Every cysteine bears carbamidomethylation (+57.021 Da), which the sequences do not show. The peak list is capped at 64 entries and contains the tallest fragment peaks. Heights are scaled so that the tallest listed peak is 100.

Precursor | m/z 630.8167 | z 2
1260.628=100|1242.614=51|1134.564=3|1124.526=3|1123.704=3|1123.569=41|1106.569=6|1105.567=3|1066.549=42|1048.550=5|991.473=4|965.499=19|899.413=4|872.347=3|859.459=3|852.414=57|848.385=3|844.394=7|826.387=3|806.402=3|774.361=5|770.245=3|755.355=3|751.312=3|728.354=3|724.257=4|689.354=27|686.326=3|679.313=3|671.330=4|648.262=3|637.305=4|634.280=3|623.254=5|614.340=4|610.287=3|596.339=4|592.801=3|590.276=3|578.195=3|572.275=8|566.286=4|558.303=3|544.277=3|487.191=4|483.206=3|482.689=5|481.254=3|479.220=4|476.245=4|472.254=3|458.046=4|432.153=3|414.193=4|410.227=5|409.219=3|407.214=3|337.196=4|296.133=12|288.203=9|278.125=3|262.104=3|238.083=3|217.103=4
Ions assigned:
278.125	b3-H2O
288.203	y2
296.133	b3
409.219	b4
414.193	b8-NH3++
572.275	b5
689.354	y6
755.355	b7-H2O
826.387	b8-H2O
844.394	b8
852.414	y7
965.499	y8
1048.550	y9-H2O
1066.549	y9
1105.567	y10-H2O
1123.569	y10
1260.628	parent
Proposed peptide: HGTIYSNAELR
Match probability: 0.99
Modified residues: none
Formula: C54H85N17O18
Matched intensity: 62%
Bond coverage: 7 of 10
Neutral mass: 1259.619 Da
Stretches of unproven order: S6-A8, L10-R11

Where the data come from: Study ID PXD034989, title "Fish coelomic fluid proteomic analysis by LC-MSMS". The digestion used trypsin. The spectra were recorded on timsTOF Pro.